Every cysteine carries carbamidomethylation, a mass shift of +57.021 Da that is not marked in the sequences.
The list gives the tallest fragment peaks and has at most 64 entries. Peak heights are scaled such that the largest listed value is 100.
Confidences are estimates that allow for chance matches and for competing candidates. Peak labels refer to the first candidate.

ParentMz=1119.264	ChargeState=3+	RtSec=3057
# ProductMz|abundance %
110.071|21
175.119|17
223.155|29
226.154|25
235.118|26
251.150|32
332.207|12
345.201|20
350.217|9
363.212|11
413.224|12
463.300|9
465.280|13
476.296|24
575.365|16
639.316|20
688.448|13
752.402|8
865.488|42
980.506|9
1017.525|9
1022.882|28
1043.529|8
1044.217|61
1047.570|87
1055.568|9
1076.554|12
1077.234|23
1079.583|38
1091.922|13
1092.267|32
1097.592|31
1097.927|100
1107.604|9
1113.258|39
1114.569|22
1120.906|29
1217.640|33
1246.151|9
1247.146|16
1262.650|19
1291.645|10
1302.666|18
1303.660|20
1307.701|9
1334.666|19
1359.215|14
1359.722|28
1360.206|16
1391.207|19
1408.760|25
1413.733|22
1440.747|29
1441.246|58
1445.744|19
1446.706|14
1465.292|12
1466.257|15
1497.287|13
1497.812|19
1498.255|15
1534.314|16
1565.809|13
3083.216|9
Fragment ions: 175.119 y(1); 413.224 y(3); 639.316 y(5); 752.402 y(6); 865.488 y(7); 980.506 y(8); 1079.583 y(9); 1307.701 y(11); 1047.570 y(18)++; 1217.640 y(21)++; 1334.666 y(23)++; 1391.207 y(24)++; 1440.747 y(25)++; 1497.287 y(26)++; 1044.217 y(27)+++; 226.154 b(2); 363.212 b(3); 476.296 b(4); 575.365 b(5); 688.448 b(6); 1262.650 b(11); 1565.809 b(13); 1246.151 b(22)++; 1302.666 y(23)-CH4SO++; 1359.215 y(24)-CH4SO++; 1465.292 y(26)-CH4SO++; 345.201 b(3)-H2O; 1097.927 precursor-CH4SO+++; 1113.258 precursor-H2O+++; 223.155 int. HI-CO; 235.118 int. PH; 251.150 int. HI; 350.217 int. HIV; 463.300 int. HIVI; 110.071 immonium H; 1359.722 y(24)-CH4SO++ isotope; 1441.246 y(25)++ isotope
Assignment: KPHIVISM[Oxidation]PQDFRPVSSIIDVDILPETHR
Posterior probability: 99%
Other contenders: n/a
Modified residues: oxidation on M8; Molecular formula: C150H243N41O44S; Theoretical neutral mass: 3354.7758 Da; Bonds covered: 16 of 28; Source protein: Partitioning defective 6 homolog beta (PARD6B, Q9BYG5); Residues: 128-156; Measured neutral mass: 3354.770 Da; Order not shown by the fragments: K1-P2, S7-M8, P9-D11, F12-R13, P14-I18, I19-D20, P25-E26, T27-H28

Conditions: organism=Homo sapiens. Protease used: trypsin. Fragmented using HCD.